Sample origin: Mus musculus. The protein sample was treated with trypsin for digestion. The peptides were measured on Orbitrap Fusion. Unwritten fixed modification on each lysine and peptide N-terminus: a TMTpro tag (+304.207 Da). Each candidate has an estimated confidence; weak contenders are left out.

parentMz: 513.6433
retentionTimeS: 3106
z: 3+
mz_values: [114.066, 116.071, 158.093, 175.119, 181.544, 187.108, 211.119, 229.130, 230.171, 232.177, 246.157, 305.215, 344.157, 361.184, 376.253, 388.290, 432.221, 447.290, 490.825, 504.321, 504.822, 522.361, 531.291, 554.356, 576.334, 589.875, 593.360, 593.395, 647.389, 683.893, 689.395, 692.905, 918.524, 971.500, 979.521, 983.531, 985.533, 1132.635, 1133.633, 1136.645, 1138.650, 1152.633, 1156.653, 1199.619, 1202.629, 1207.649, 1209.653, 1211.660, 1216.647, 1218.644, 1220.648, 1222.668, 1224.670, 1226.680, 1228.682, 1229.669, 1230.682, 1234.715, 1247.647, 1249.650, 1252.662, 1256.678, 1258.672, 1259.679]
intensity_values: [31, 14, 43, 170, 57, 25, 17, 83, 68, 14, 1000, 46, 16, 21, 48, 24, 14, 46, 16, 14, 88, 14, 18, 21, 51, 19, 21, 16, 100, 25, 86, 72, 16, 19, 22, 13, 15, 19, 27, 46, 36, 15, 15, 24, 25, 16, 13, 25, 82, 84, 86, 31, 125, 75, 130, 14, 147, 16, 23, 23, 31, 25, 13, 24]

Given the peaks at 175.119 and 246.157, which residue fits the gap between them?
Delta = 71.038; match: alanine (A) (residue mass 71.037).

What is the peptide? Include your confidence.
AAEKVADAR [almost certain, 99%]

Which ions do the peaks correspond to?
158.093 y1-NH3; 175.119 y1; 229.130 y2-NH3; 246.157 y2; 305.215 tag ion; 344.157 y3-NH3; 361.184 y3; 376.253 b1; 432.221 y4; 447.290 b2; 504.822 b4^2; 531.291 y5; 554.356 b5^2; 576.334 b3; 589.875 b6^2; 647.389 b7^2

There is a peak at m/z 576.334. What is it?
Assignment for m/z 576.334: b3, i.e. the first 3 residues (AAE), charge 1+.